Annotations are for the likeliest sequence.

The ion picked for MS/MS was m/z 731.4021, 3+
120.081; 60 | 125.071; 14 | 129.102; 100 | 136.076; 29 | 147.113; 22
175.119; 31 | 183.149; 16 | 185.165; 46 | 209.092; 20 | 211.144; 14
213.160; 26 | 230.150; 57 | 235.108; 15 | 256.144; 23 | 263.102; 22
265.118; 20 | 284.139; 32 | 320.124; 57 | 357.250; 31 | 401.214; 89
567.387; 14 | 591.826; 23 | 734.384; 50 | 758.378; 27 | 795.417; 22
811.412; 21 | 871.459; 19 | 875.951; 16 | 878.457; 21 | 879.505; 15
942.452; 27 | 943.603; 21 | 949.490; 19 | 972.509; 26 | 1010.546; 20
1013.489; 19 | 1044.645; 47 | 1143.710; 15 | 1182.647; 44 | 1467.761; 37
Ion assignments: [(175.119, "y1"), (185.165, "a2"), (213.160, "b2"), (401.214, "y3"), (591.826, "y10^2"), (734.384, "y13^2"), (758.378, "y6"), (871.459, "y7"), (875.951, "y15^2"), (879.505, "b8"), (972.509, "y8"), (1010.546, "b9"), (1182.647, "y10"), (1467.761, "y13")]
Best candidate: VITKPWPGMPLTINKDPER, probability 99%
Mods: none | Calculated mass: 2191.1823 Da | Bonds covered: 10 of 18 | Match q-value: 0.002 | Order taken from the database: V1-I2, T3-K4, P5-W6, P7-G8, P10-L11, N14-D16, P17-E18

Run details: Sample conditions: organism: Metallosphaera javensis and Candidatus Micrarchaeota ARM-1; material: whole cells; treatment: co-culture with symbiont ARM-1. Proteins were digested with trypsin. Recorded with HCD fragmentation (instrument: Orbitrap Exploris 480).